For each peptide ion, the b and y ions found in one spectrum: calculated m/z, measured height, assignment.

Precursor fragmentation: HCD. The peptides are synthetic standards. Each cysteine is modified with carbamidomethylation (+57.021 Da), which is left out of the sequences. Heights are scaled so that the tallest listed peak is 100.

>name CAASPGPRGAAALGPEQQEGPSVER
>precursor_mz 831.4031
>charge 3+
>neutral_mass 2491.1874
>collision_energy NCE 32
m/z, Relative intensity, assignment
175.119, 67, y1
232.075, 44, b2
303.112, 33, b3
304.162, 33, y2
390.144, 22, b4
498.738, 11, b11²⁺
587.315, 33, y5
619.309, 22, b14²⁺
628.299, 22, y11²⁺
644.336, 100, y6
773.379, 67, y7
901.437, 44, y8
996.468, 22, b11
1003.506, 11, y20²⁺
1029.496, 33, y9
1052.032, 67, y21²⁺
1067.505, 44, b12
1095.549, 22, y22²⁺
1131.067, 22, y23²⁺
1158.539, 11, y10
1180.589, 56, b13
1237.611, 78, b14
1255.591, 22, y11
1312.613, 44, y12
1463.706, 22, b16
1496.734, 11, y14

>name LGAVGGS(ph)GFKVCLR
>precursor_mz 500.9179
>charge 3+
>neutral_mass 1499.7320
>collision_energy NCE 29
m/z, Relative intensity, assignment
171.113, 100, b2
175.119, 23, y1
242.150, 70, b3
440.247, 11, y7²⁺
448.234, 26, y3
547.302, 27, y4
580.768, 76, y10²⁺
630.302, 41, y11²⁺
665.820, 38, y12²⁺
675.397, 26, y5
694.331, 80, y13²⁺
822.465, 8, y6
879.487, 14, y7

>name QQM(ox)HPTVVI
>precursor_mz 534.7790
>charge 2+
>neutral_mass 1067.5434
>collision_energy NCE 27
m/z, Relative intensity, assignment
132.102, 57, y1
231.170, 90, y2
257.124, 7, b2
330.239, 1, y3
370.163, 29, b6²⁺
404.160, 3, b3
419.697, 100, b7²⁺
469.232, 79, b8²⁺
528.339, 13, y5
541.219, 18, b4
739.319, 12, b6
812.433, 9, y7
838.388, 78, b7
937.456, 34, b8

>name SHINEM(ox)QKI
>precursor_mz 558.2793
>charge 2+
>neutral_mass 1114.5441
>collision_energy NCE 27
m/z, Relative intensity, assignment
132.102, 2, y1
225.098, 100, b2
260.197, 14, y2
338.182, 32, b3
364.655, 2, b6²⁺
388.255, 3, y3
452.225, 16, b4
492.732, 9, b8²⁺
514.763, 21, y8²⁺
535.291, 8, y4
581.268, 13, b5
664.333, 7, y5
728.303, 16, b6
778.376, 40, y6
856.362, 26, b7
891.460, 60, y7
984.457, 2, b8

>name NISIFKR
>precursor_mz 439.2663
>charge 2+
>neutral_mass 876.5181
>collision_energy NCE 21
m/z, Relative intensity, assignment
175.119, 6, y1
228.134, 59, b2
303.214, 2, y2
315.166, 6, b3
325.703, 24, y5²⁺
382.245, 19, y6²⁺
450.282, 13, y3
563.366, 11, y4
650.398, 100, y5

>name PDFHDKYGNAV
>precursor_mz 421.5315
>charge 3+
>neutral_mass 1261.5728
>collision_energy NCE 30
m/z, Relative intensity, assignment
118.086, 100, y1
189.123, 39, y2
213.087, 40, b2
249.111, 16, b4²⁺
306.624, 10, b5²⁺
360.155, 13, b3
370.672, 6, b6²⁺
452.220, 11, y8²⁺
480.714, 33, b8²⁺
497.214, 16, b4
537.736, 21, b9²⁺
573.254, 16, b10²⁺
583.267, 6, y10²⁺
612.241, 30, b5
651.346, 3, y6
740.336, 6, b6
766.373, 7, y7
960.421, 17, b8

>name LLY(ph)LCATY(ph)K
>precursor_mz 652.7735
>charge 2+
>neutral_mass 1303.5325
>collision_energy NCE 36
m/z, Relative intensity, assignment
147.113, 39, y1
227.175, 75, b2
390.142, 100, y2
470.205, 77, b3
491.190, 72, y3
562.227, 24, y4
596.232, 23, y8²⁺
722.258, 73, y5
835.342, 25, y6
1078.372, 66, y7

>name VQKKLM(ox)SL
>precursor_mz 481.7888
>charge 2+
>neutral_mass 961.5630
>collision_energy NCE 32
m/z, Relative intensity, assignment
132.102, 9, y1
219.134, 27, y2
228.134, 44, b2
366.169, 7, y3
368.225, 5, y6²⁺
372.725, 2, b6²⁺
416.241, 6, b7²⁺
432.255, 29, y7²⁺
479.253, 6, y4
484.324, 3, b4
597.408, 6, b5
607.348, 30, y5
735.443, 100, y6
744.444, 5, b6
863.502, 13, y7

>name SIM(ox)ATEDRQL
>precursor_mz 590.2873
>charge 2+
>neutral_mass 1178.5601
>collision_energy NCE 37
m/z, Relative intensity, assignment
132.102, 2, y1
201.123, 37, b2
260.160, 3, y2
348.159, 18, b3
416.262, 32, y3
419.196, 1, b4
531.289, 34, y4
660.331, 35, y5
761.379, 75, y6
832.416, 100, y7
979.451, 29, y8

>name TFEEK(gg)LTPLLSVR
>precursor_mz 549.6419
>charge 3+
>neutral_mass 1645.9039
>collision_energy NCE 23
m/z, Relative intensity, assignment
175.119, 1, y1
249.123, 18, b2
274.187, 1, y2
342.724, 96, y6²⁺
361.219, 11, y3
378.166, 4, b3
393.248, 15, y7²⁺
431.719, 6, b6²⁺
474.303, 22, y4
482.243, 40, b7²⁺
507.209, 4, b4
530.769, 3, b8²⁺
570.859, 3, y9²⁺
587.311, 4, b9²⁺
587.388, 7, y5
635.380, 4, y10²⁺
643.853, 2, b10²⁺
684.440, 100, y6
687.369, 2, b11²⁺
699.901, 20, y11²⁺
749.346, 4, b5
773.435, 2, y12²⁺
785.488, 9, y7
862.430, 11, b6
898.572, 2, y8
963.478, 24, b7

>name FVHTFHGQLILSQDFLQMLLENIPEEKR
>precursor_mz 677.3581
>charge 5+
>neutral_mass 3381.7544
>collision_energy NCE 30
m/z, Relative intensity, assignment
175.119, 16, y1
303.214, 12, y2
329.680, 5, y5²⁺
432.257, 4, y3
477.733, 29, b8²⁺
507.764, 7, y8²⁺
534.275, 55, b9²⁺
561.299, 4, y4
564.306, 30, y9²⁺
590.817, 46, b10²⁺
620.848, 21, y10²⁺
647.359, 34, b11²⁺
658.352, 100, y5
668.347, 7, y16³⁺
671.351, 5, b17³⁺
686.369, 30, y11²⁺
690.875, 16, b12²⁺
750.398, 30, y12²⁺
771.436, 12, y6
806.940, 20, y13²⁺
812.418, 73, b14²⁺
885.479, 36, y7
885.952, 12, b15²⁺
942.494, 5, b16²⁺
1014.521, 25, y8
1067.542, 16, b9
1127.605, 21, y9
1180.626, 23, b10
1240.690, 14, y10
1293.710, 5, b11

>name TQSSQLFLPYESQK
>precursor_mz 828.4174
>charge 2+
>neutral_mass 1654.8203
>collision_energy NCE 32
m/z, Relative intensity, assignment
147.113, 3, y1
230.114, 42, b2
275.171, 3, y2
317.146, 10, b3
362.203, 18, y3
404.178, 3, b4
491.246, 10, y4
532.236, 3, b5
645.320, 4, b6
654.309, 4, y5
751.362, 100, y6
792.389, 2, b7
864.446, 28, y7
905.473, 1, b8
1011.515, 26, y8
1124.599, 15, y9
1252.657, 4, y10
1339.689, 6, y11
1426.721, 13, y12

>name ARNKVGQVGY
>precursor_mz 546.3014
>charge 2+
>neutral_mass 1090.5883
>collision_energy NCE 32
m/z, Relative intensity, assignment
182.081, 50, y1
228.146, 10, b2
239.103, 67, y2
313.690, 8, b6²⁺
338.171, 33, y3
342.188, 17, b3
377.720, 31, b7²⁺
427.254, 69, b8²⁺
455.764, 22, b9²⁺
470.283, 37, b4
510.783, 4, y9²⁺
569.352, 62, b5
626.373, 41, b6
750.414, 3, y7
754.432, 100, b7
853.500, 19, b8
864.457, 6, y8
910.522, 12, b9